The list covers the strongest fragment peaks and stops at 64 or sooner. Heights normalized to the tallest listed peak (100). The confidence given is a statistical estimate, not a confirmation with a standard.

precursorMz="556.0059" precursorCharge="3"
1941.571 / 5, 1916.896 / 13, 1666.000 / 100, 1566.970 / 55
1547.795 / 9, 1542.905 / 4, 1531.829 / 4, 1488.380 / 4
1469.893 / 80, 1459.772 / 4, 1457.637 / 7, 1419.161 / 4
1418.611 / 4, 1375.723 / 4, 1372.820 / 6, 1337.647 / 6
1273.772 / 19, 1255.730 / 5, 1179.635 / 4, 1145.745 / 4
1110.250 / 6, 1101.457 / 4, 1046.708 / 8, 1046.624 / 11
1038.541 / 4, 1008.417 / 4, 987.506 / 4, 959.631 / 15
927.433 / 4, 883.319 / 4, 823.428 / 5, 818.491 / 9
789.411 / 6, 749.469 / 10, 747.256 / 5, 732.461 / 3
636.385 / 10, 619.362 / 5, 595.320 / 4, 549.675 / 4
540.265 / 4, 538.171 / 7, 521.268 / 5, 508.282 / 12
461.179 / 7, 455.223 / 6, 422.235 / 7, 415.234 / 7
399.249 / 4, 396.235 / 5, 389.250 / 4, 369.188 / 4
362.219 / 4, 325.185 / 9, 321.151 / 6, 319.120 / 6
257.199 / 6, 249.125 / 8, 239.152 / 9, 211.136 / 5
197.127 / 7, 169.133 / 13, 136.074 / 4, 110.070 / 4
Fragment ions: 508.28 is y4; 636.39 is y5; 749.47 is y6; 959.63 is y8; 1046.62 is y9; 1145.75 is y10; 1273.77 is y11; 1372.82 is y12; 1469.89 is y13; 1566.97 is y14; 197.13 is b2; 321.15 is y2-NH3; 619.36 is y5-NH3; 732.46 is y6-NH3; 1255.73 is y11-H2O; 169.13 is a2; 1666.00 is precursor; 325.19 is internal PVQ; 422.24 is internal PPVQ; 136.07 is imm Y
Call: VPPVQVSPLIKLGRY, 99%
PTMs: none; Bonds covered: 10 of 14; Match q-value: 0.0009; Protein: ATP synthase F(0) complex subunit e, mitochondrial (ATP5ME, P56385); Neutral mass: 1664.996 Da

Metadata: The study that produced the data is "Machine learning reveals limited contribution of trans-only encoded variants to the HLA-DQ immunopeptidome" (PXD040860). Sample species: Homo sapiens. Sample conditions: run type: fraction series; strain: IHW09013; material: HLA-homozygous B lymphoblastoid cells; medium: RPMI with 15% fetal bovine serum and sodium pyruvate; extract: HLA-DQ-bound peptides (SPVL3 antibody affinity eluate); fraction: RP-HPLC fraction 26. Data were acquired on peptides that had not been treated with a protease. MS used: TripleTOF 5600.